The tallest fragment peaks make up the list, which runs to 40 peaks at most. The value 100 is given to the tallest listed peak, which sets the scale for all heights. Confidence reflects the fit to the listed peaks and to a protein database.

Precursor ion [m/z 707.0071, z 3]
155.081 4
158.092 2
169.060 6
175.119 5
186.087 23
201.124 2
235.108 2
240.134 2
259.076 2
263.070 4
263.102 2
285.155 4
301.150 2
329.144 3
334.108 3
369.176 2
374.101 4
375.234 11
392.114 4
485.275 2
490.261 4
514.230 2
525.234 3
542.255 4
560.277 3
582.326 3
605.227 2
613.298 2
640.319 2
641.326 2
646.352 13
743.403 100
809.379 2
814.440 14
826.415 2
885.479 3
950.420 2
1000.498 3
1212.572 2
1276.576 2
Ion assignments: nothing assigned
Candidate: unassigned
Measured neutral mass: 2117.999 Da

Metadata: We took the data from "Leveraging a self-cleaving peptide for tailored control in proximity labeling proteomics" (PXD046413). The sample analysed here came from Homo sapiens. Sample details: material: cells; extract: streptavidin pull-down of biotinylated proteins. Proteolysis was carried out with trypsin. Instrument used: Q Exactive HF. Charge deconvolution was applied to those fragments whose charge was readable.